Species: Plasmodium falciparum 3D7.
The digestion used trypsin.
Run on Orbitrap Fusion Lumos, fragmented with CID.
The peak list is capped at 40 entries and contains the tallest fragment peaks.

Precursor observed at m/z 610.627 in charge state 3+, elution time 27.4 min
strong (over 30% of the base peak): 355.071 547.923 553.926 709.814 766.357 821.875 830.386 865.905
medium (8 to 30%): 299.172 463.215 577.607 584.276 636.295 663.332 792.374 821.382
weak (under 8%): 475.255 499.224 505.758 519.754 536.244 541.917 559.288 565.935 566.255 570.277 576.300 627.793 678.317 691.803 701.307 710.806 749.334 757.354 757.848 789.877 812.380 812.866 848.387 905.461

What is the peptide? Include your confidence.
VAQIM(+15.99)NHDLESTAEQK 99%

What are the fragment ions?
299.172 (b3) | 463.215 (b8++) | 475.255 (y4) | 519.754 (b9++) | 553.926 (y14+++) | 559.288 (b5) | 576.300 (y5) | 577.607 (y15+++) | 584.276 (b10++) | 627.793 (b11++) | 636.295 (y11++) | 663.332 (y6) | 678.317 (b12++) | 701.307 (y12-NH3++) | 709.814 (y12++) | 757.354 (y13-H2O++) | 757.848 (y13-NH3++) | 766.357 (y13++) | 792.374 (y7) | 821.382 (y14-H2O++) | 821.875 (y14-NH3++) | 830.386 (y14++) | 865.905 (y15++) | 905.461 (y8)